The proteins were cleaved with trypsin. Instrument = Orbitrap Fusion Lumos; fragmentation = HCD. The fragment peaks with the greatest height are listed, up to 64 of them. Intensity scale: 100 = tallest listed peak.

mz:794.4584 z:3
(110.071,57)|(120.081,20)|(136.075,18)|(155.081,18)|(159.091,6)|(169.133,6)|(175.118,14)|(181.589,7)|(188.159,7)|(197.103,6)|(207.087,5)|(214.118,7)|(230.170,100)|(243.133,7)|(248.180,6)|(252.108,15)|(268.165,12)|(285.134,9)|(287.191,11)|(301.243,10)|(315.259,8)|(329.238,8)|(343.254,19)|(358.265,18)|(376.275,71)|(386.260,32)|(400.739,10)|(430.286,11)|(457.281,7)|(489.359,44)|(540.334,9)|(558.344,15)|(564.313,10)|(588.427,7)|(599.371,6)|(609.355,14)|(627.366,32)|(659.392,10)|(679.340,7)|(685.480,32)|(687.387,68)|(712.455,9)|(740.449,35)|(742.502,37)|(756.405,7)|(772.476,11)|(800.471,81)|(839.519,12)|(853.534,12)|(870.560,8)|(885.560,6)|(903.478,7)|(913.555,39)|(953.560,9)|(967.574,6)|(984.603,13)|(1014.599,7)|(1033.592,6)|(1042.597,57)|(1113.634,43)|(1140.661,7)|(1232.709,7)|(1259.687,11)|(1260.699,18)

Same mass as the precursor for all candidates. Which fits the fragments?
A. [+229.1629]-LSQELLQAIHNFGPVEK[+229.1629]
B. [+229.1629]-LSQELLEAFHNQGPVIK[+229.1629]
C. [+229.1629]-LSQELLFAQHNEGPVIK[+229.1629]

[+229.1629]-LSQELLEAFHNQGPVIK[+229.1629], candidate B. Match counts for b and y ions: 7 for A, 17 for B and 11 for C.

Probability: 99%
Fragment annotation: y1 376.275, y2 489.359, y3 588.427, y4 685.480, y5 742.502, y6 870.560, y7 984.603, b1 343.254, b2 430.286, b3 558.344, b4 687.387, b5 800.471, b6 913.555, b7 1042.597, b8 1113.634, b9 1260.699, b11++ 756.405, y1-H2O 358.265, y6-NH3 853.534, y7-NH3 967.574, b3-H2O 540.334, a1 315.259, a4 659.392, a5 772.476, a6 885.560, a7 1014.599, a9 1232.709, internal GP 155.081, internal EL 243.133, internal HN 252.108, internal FH 285.134, H immonium 110.071, F immonium 120.081, cleaved tag 230.170